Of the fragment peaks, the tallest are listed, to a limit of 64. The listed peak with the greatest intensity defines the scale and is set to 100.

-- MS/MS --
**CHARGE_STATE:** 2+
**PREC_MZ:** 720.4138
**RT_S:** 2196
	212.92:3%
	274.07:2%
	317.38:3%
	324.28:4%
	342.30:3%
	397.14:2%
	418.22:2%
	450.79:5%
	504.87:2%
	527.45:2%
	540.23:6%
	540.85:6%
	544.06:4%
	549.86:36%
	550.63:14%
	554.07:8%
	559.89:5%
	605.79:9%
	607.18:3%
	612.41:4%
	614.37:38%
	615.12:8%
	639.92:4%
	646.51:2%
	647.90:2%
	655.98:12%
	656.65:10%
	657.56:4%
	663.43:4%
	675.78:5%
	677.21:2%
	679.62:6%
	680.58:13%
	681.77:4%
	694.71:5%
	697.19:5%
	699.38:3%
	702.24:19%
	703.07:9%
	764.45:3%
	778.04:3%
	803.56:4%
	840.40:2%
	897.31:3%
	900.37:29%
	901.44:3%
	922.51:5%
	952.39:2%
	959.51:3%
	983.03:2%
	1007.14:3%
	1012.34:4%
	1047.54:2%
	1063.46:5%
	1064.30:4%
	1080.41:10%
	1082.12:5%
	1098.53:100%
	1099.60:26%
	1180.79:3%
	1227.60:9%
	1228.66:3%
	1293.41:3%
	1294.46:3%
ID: IVEPTPFPLEGLK (prob. 99%)
Modified residues: none
Elemental formula: C69H110N14O19
Intensity explained: 55%
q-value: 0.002
From protein: Uncharacterized protein (Tb04.2H8.1280, D6XFL2)
Protein positions: 478-490
Protein's organism: Trypanosoma brucei
Measured neutral mass: 1438.813 Da
Matched peaks:
ion	m/z
b3-H2O	324.28
b3	342.30
y8²⁺	450.79
b5	540.23
y10²⁺	549.86
y11-H2O²⁺ or y11-NH3²⁺	605.79
y11²⁺	614.37
y7	803.56
y8	900.37
y8 13C	901.44
y10-H2O	1080.41
y10	1098.53
y10 13C	1099.60
y11	1227.60
y11 13C	1228.66

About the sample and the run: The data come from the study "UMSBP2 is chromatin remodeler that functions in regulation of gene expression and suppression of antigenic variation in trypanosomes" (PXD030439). Sample source (organism): Trypanosoma brucei. The study examines whether the Trypanosoma brucei zinc-finger protein UMSBP2 acts as a chromatin remodeler. Proteins binding UMSBP2 were captured from cell lysate on an affinity column carrying UMSBP2, eluted with high salt, separated by SDS-PAGE, and gel bands were identified by LC-MS/MS. Sample conditions: material: cell lysate; treatment: affinity pull-down with TbUMSBP2 bait; extract: high-salt eluate, SDS-PAGE gel band, tryptic digest. The peptides come from proteins digested with trypsin. The spectra come from LTQ Orbitrap, and fragmentation was by CID. The fragment scans are low resolution (about ±0.5 m/z).